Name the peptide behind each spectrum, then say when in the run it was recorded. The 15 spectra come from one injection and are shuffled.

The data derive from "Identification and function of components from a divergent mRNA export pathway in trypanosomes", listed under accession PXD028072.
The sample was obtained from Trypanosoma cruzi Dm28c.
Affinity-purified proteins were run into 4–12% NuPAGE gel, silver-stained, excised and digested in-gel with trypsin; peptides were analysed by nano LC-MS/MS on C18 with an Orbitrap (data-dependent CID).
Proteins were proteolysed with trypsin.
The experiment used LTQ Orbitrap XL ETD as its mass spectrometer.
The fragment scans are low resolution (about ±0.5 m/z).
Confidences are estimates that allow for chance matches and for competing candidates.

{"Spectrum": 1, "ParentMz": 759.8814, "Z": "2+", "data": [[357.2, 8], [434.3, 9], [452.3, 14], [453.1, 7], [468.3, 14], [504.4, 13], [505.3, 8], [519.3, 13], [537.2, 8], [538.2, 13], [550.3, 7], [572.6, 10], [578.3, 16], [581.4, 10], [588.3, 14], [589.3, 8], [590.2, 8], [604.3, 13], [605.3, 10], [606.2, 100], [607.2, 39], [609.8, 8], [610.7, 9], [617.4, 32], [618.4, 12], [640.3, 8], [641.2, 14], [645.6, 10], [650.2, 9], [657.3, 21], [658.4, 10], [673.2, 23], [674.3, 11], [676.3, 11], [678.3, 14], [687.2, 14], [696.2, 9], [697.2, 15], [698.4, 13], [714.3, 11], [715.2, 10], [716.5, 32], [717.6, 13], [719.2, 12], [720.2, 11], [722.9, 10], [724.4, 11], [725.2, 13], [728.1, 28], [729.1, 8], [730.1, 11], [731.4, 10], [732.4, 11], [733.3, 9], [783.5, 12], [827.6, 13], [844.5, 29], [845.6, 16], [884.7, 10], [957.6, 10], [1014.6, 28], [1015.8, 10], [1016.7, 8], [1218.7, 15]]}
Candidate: AGTAGM[+15.9949]GLQVNENIK
Estimated confidence: secure, 99%
Peak identities: y5 (617.4), y6 (716.5), y7 (844.5), y9 (1014.6), b8-H2O (657.3), y7 isotope (845.6), y11 (1218.7), y6 isotope (717.6), y5 isotope (618.4), y14^2+ (724.4), y9 isotope (1015.8), b8-H2O isotope (658.4), y10^2+ (581.4), y12^2+ (645.6), y8 (957.6), y3-NH3 (357.2), y11^2+ (609.8)
tR = 33.4 min

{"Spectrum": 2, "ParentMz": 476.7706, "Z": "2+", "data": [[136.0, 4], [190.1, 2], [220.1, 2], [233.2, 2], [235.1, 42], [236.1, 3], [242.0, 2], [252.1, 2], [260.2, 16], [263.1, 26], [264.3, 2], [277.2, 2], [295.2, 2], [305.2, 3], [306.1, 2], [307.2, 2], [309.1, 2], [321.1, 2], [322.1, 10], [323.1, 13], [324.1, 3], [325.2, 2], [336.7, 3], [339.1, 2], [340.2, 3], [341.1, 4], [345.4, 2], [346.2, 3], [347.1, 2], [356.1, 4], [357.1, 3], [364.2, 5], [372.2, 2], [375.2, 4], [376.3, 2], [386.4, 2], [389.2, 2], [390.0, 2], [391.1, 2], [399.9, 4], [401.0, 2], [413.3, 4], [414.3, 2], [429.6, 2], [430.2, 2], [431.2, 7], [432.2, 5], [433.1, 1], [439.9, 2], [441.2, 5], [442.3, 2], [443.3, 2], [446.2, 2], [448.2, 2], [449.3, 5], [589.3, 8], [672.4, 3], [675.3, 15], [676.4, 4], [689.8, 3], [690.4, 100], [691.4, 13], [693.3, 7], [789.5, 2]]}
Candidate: YVTLTDIK
Estimated confidence: secure, 99%
Peak identities: y6 (690.4), a2 (235.1), b2 (263.1), y2 (260.2), b6-H2O (675.3), y6 isotope (691.4), y5 (589.3), b6 (693.3), b3 (364.2), a4 (449.3), y3 (375.2), b6-H2O isotope (676.4), y6-H2O (672.4), b3-H2O (346.2), y7 (789.5), y3 isotope (376.3)
tR = 40.3 min

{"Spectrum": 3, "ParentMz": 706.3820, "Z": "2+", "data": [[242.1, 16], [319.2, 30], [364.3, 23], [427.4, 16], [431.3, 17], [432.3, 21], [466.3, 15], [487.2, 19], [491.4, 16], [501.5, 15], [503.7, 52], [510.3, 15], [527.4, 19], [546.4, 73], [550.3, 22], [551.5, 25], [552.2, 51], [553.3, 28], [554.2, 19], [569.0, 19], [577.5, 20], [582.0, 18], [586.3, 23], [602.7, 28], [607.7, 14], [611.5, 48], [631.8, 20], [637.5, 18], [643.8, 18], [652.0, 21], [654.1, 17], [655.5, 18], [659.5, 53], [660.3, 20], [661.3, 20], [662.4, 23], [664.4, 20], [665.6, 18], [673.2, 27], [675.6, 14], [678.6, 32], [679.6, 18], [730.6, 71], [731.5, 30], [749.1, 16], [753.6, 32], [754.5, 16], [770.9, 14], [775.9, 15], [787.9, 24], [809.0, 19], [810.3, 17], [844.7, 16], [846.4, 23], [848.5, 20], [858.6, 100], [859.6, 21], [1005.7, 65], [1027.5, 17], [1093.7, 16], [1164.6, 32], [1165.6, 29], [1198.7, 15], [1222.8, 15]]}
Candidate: ATSFFQALNIATK
Estimated confidence: secure, 99%
Peak identities: y8 (858.6), y5 (546.4), y7 (730.6), y9 (1005.7), y6 (659.5), y9^2+ (503.7), b11 (1164.6), b7 (753.6), y3 (319.2), y7 isotope (731.5), b11 isotope (1165.6), y4 (432.3), y8 isotope (859.6), b8-H2O (848.5), y6 isotope (660.3), b6-H2O (664.4), b10 (1093.7), b7 isotope (754.5), y11-NH3 (1222.8)
tR = 66.1 min

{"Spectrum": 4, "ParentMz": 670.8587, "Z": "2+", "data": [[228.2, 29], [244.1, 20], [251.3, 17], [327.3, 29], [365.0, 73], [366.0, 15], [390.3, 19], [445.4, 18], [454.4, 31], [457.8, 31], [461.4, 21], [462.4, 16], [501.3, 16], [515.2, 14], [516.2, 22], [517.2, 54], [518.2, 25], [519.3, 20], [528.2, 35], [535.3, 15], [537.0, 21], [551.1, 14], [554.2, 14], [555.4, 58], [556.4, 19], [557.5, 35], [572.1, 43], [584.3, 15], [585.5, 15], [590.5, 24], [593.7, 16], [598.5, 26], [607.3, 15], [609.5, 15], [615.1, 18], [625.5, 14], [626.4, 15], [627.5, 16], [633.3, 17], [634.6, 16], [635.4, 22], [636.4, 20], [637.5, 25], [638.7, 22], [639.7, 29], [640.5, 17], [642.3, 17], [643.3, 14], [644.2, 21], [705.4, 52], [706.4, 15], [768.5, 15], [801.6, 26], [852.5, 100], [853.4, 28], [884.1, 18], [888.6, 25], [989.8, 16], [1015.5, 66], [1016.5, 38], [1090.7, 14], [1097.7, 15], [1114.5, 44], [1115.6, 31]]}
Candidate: SYTTSFVTPIPK
Estimated confidence: secure, 99%
Peak identities: y5 (555.4), y4 (454.4), y7 (801.6), y8 (888.6), y2 (244.1), y5 isotope (556.4), b2 (251.3), y11^2+ (627.5), y9 (989.8), b7-H2O (768.5), b10 (1097.7), y10 (1090.7)
tR = 50.9 min

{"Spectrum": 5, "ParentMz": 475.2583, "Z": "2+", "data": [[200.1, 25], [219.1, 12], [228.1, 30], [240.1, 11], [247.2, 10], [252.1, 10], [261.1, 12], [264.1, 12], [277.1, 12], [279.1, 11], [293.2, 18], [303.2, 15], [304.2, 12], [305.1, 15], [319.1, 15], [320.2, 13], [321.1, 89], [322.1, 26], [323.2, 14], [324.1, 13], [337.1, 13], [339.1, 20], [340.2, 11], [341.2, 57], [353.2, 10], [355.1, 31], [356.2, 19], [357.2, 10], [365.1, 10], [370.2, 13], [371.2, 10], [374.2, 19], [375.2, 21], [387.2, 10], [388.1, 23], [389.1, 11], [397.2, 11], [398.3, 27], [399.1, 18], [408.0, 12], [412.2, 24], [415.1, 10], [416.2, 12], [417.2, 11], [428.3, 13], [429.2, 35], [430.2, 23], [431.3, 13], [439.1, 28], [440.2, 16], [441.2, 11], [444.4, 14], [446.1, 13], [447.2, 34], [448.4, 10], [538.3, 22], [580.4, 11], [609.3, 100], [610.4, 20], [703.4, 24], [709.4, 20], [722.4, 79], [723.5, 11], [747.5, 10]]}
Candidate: NLIAYAER
Estimated confidence: probable, 95%
Peak identities: y5 (609.3), y6 (722.4), b3 (341.2), b2 (228.1), a2 (200.1), b4 (412.2), y4 (538.3), y3 (375.2), y5 isotope (610.4), y2 (304.2), y6 isotope (723.5)
tR = 37.4 min

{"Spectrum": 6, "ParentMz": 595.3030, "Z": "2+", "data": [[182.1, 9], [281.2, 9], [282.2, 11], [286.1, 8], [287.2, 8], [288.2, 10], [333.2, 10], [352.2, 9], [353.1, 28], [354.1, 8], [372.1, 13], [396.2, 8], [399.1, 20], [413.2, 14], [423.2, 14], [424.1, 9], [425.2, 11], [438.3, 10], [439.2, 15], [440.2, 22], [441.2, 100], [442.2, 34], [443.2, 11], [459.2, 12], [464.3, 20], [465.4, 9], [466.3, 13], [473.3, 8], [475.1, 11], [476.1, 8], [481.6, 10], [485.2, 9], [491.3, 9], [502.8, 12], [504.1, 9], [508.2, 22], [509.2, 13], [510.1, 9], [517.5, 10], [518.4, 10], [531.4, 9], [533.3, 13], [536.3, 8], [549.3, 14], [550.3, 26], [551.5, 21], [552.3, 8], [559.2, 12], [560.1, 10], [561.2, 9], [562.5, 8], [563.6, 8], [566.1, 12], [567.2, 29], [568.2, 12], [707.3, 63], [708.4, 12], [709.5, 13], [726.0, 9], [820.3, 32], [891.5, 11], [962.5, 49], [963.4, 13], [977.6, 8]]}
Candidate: QVAAINEMSAR
Estimated confidence: secure, 99%
Peak identities: y6 (707.3), y9 (962.5), y7 (820.3), b4-NH3 (353.1), y4 (464.3), y9 isotope (963.4), b5-NH3 (466.3), b7-NH3 (709.5), y8 (891.5), b3-NH3 (282.2), y3 (333.2), b4-H2O (352.2), b3-H2O (281.2), y10^2+ (531.4), b4-NH3 isotope (354.1)
tR = 32.4 min

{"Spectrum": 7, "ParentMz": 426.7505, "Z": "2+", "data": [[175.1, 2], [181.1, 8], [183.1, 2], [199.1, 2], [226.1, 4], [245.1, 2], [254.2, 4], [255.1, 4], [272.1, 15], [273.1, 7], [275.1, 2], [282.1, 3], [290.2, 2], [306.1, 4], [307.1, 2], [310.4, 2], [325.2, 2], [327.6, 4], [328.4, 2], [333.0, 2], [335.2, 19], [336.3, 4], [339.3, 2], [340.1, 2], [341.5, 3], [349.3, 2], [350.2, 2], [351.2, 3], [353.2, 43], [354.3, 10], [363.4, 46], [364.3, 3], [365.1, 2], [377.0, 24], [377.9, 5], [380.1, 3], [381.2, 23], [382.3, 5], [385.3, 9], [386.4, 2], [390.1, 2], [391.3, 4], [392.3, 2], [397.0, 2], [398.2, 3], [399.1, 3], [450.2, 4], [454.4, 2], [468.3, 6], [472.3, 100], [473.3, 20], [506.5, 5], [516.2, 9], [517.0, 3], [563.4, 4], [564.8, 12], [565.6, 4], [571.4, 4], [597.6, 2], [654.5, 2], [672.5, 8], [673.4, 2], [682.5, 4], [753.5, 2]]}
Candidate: [-17.0265]-QVAVSIPR
Estimated confidence: secure, 99%
Peak identities: y4 (472.3), a4 (353.2), b4 (381.2), y4 isotope (473.3), y2 (272.1), y3 (385.3), b5 (468.3), b4 isotope (382.3), y2-NH3 (255.1), b5-H2O (450.2), b6-H2O (563.4), y5 (571.4), b3 (282.1), y1 (175.1), y3 isotope (386.4)
tR = 51.7 min

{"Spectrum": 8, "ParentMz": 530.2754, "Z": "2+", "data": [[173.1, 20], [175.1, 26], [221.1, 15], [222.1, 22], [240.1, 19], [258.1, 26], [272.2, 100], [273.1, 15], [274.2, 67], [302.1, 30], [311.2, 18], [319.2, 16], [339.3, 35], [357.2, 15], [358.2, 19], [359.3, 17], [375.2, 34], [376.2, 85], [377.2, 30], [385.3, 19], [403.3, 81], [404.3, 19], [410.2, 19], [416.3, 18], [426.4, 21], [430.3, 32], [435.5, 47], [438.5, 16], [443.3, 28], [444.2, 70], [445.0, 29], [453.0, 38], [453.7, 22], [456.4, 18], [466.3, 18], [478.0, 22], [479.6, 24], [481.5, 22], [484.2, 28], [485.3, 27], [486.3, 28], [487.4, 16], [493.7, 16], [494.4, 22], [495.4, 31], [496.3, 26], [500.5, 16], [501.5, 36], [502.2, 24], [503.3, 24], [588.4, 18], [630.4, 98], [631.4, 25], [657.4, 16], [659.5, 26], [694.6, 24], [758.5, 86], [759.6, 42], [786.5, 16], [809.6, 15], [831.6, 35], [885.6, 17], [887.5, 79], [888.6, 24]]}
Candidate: TAEQVQEVR
Estimated confidence: probable, 95%
Peak identities: y5 (630.4), y6 (758.5), y3 (403.3), y7 (887.5), y7^2+ (444.2), y2 or a3 (274.2), y6 isotope (759.6), b4 (430.3), b3 (302.1), y1 (175.1), y5 isotope (631.4), y7 isotope (888.6), b2 (173.1), y3 isotope (404.3), b8 (885.6), b7 (786.5), b6 (657.4)
tR = 20.3 min

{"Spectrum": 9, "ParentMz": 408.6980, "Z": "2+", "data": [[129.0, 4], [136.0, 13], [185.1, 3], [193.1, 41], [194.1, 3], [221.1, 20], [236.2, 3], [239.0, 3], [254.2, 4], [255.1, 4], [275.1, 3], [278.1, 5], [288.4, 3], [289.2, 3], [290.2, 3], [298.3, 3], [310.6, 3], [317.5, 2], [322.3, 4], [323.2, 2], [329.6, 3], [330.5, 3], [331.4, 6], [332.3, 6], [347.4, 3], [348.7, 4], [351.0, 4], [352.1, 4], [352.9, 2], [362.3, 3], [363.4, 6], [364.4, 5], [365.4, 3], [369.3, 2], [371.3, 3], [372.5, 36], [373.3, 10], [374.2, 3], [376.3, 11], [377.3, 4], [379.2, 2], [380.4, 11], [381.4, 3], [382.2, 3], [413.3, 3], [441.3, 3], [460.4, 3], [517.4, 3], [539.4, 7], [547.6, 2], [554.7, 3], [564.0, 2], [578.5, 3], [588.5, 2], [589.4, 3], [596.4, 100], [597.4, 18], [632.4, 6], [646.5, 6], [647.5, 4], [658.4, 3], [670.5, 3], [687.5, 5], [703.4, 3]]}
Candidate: GYGYTQK
Estimated confidence: secure, 99%
Peak identities: y5 (596.4), a2 (193.1), b2 (221.1), y5 isotope (597.4), imm(Y) (136.0), y6^2+ (380.4), y3 (376.3), b3 (278.1), y2 (275.1), b4 (441.3)
tR = 18.2 min

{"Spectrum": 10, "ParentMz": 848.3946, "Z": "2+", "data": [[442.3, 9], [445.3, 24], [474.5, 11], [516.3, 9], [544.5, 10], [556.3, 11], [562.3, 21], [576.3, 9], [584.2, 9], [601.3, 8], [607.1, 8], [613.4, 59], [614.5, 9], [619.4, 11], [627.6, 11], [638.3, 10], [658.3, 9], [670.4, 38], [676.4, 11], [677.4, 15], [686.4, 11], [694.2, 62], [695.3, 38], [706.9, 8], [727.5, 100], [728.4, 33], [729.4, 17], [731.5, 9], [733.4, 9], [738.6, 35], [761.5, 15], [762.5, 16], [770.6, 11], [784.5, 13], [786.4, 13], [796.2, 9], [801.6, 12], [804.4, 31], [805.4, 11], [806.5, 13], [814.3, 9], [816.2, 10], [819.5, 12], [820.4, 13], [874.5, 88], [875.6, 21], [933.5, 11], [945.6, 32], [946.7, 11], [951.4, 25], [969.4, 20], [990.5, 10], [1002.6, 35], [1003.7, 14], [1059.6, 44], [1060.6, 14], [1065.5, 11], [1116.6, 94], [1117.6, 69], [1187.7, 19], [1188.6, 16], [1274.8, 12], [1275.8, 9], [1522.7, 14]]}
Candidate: GYGGSSAGGGAFGGPAGNVR
Estimated confidence: secure, 99%
Peak identities: y8 (727.5), y13 (1116.6), y9 (874.5), y13 isotope (1117.6), b9 (694.2), y6 (613.4), y12 (1059.6), y7 (670.4), y11 (1002.6), y18^2+ (738.6), y8 isotope (728.4), y10 (945.6), b11-H2O (804.4), b12-H2O (951.4), y4 (445.3), b7-H2O (562.3), y9 isotope (875.6), b12 (969.4), y14 (1187.7), y14 isotope (1188.6), y11 isotope (1003.7), y12 isotope (1060.6), y15 (1274.8), b9-H2O (676.4), b11-H2O isotope (805.4), y10 isotope (946.7), b8-H2O (619.4), b14-H2O (1065.5), y6 isotope (614.5), b10-H2O (733.4), y15 isotope (1275.8), y5 (516.3)
tR = 34.8 min

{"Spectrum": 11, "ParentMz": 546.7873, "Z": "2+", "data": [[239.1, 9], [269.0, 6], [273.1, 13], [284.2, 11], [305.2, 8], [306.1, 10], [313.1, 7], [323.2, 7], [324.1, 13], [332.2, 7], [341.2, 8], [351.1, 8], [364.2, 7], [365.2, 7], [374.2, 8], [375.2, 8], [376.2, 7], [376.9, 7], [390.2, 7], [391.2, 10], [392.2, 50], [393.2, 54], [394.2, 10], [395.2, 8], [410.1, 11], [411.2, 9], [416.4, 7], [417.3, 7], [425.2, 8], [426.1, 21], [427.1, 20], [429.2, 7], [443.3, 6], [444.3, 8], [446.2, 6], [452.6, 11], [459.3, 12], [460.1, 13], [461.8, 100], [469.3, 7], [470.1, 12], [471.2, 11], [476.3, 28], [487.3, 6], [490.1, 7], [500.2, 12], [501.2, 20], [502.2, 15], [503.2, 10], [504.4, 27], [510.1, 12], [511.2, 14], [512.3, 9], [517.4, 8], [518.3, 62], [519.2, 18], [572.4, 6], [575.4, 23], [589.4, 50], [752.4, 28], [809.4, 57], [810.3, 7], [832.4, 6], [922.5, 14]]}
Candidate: GLLGYAGEANK
Estimated confidence: secure, 99%
Peak identities: y9^2+ (461.8), y5 (518.3), y8 (809.4), y6 (589.4), a5 (476.3), y7 (752.4), b5 (504.4), b6 (575.4), y5 isotope (519.2), y9 (922.5), b3 (284.2), y4-NH3 (444.3), b4 (341.2), b4-H2O (323.2), y7^2+ (376.9), y3 (332.2), y8 isotope (810.3), y4-H2O (443.3), y6-NH3 (572.4), b9 (832.4)
tR = 37.5 min

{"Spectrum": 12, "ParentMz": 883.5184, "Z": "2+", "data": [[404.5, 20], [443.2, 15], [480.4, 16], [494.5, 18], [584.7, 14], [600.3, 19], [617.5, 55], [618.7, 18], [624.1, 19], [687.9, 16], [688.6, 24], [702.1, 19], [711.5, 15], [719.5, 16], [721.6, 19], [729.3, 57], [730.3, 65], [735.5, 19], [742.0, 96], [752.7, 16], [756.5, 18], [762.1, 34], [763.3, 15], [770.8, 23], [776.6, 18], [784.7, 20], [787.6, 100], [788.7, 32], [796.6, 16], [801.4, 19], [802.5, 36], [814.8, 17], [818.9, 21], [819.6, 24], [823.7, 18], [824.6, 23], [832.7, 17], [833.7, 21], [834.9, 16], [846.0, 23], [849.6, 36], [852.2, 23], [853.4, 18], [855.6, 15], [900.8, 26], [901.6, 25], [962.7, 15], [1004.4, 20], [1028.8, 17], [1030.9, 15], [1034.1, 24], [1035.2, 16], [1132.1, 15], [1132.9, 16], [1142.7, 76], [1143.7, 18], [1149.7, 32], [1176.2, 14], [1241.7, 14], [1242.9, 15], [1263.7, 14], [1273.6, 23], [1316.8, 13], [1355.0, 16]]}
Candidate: IIANLVNQLGINVTQR
Estimated confidence: secure, 99%
Peak identities: y7 (787.6), y10 (1142.7), y6 (730.3), y5 (617.5), b8-NH3 (849.6), b11 (1149.7), y7 isotope (788.7), y8 (900.8), y14^2+ (770.8), y3 (404.5), b7-NH3 (721.6), y10 isotope (1143.7), y9 (1028.8), y12 (1355.0), b9-NH3 (962.7), b12 (1263.7), y11 (1241.7)
tR = 65.0 min

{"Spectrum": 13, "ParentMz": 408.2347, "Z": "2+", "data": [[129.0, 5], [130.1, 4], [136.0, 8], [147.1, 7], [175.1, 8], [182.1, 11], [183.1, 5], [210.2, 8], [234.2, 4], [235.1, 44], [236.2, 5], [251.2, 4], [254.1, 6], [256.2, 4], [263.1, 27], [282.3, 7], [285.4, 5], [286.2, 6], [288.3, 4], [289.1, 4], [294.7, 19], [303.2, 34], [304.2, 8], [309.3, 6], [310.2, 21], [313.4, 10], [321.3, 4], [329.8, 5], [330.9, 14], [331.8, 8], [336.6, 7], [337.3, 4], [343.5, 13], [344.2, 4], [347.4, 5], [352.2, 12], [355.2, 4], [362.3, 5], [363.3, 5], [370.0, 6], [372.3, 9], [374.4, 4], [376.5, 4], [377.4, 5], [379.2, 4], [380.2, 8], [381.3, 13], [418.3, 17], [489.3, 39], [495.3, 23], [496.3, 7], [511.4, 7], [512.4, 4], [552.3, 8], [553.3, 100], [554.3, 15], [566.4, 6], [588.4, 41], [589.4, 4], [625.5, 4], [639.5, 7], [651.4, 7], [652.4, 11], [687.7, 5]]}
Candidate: QVVADGVK
Estimated confidence: secure, 99%
Peak identities: b6-NH3 (553.3), y6 (588.4), y5 (489.3), y3 (303.2), b5-H2O (495.3), b3-NH3 (310.2), y6^2+ (294.7), y4 (418.3), b6-NH3 isotope (554.3), b4-NH3 (381.3), b7-NH3 (652.4), b6-H2O (552.3), b2-H2O (210.2), b4-H2O (380.2), y1 (147.1), b7-H2O (651.4), b3-H2O (309.3), y6 isotope (589.4)
tR = 19.7 min

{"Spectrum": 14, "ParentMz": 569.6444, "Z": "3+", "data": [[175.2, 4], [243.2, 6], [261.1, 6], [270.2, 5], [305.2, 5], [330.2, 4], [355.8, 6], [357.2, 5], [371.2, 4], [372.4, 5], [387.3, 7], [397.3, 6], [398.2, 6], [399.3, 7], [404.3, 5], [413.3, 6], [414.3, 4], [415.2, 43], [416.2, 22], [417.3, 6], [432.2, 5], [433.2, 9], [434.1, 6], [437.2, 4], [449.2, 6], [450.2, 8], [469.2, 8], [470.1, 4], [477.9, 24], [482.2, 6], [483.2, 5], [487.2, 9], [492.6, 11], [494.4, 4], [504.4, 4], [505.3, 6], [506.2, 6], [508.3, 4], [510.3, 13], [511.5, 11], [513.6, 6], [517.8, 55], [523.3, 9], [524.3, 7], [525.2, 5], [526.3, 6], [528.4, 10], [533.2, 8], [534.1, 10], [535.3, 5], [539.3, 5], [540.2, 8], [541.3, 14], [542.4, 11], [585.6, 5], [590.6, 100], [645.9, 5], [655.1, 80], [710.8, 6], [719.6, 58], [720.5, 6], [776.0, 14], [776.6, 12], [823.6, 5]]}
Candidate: GVLEEGPAPQSTRPLR
Estimated confidence: secure, 99%
Peak identities: y11^2+ (590.6), y12^2+ (655.1), y13^2+ (719.6), y14^3+ (517.8), y8^2+ (477.9), y14^2+ (776.0), y4 (541.3), b5-H2O (510.3), b5 (528.4), y4-H2O (523.3), b11^2+ (533.2), b4 (399.3), y1 (175.2)
tR = 49.7 min

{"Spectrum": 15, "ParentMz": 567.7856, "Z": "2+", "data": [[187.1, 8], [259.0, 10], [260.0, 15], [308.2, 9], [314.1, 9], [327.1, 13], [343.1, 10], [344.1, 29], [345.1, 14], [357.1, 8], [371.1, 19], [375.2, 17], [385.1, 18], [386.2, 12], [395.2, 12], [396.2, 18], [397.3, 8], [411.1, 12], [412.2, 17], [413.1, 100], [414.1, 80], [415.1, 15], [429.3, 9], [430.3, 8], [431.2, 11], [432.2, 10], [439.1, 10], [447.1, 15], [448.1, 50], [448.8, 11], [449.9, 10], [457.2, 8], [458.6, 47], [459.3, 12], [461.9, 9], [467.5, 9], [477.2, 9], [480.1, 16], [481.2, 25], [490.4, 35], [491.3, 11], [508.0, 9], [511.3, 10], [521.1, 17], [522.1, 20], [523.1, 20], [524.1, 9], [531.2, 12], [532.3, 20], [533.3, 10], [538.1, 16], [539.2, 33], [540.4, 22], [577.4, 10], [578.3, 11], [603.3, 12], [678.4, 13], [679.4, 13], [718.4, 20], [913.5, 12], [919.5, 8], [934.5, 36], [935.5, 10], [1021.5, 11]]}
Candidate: ISSEDIDTVR
Estimated confidence: secure, 99%
Peak identities: y8 (934.5), y4 (490.4), y6 (718.4), b5 (532.3), y3 (375.2), y5 (603.3), y9 (1021.5), y4 isotope (491.3), y8 isotope (935.5), y9^2+ (511.3)
tR = 32.9 min